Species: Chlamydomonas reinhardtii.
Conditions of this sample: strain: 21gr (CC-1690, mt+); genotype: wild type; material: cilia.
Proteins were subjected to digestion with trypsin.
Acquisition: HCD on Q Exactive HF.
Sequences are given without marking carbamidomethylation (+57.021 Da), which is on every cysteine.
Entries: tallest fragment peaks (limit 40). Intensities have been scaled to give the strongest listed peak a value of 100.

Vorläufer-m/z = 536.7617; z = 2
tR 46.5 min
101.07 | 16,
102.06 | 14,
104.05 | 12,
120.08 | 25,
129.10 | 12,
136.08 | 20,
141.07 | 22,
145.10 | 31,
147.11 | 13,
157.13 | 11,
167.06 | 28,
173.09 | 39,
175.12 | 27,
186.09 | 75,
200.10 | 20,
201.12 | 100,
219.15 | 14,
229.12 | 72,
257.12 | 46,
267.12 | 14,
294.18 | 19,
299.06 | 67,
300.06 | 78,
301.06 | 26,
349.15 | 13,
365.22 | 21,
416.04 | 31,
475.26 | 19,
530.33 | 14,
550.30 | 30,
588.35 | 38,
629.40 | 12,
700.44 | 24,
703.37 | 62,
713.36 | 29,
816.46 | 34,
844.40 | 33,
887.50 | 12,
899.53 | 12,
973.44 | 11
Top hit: VEMYGQAFK [high]
Modified residues: none; Calculated mass: 1071.5059 Da; Mass error: +2.7 ppm; Matched intensity: 42%; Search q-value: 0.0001; Order not shown by the fragments: G5-Q6
Fragment assignments:
- 101.07: Imm-Q
- 102.06: Imm-E
- 104.05: Imm-M
- 120.08: Imm-F
- 129.10: y1-H2O+
- 136.08: Imm-Y
- 147.11: y1+
- 201.12: a2+
- 229.12: b2+
- 257.12: internal-GQA
- 294.18: y2+
- 349.15: internal-YGQ
- 365.22: y3+
- 475.26: y4-H2O+
- 550.30: y5+
- 713.36: y6+
- 844.40: y7+
- 973.44: y8+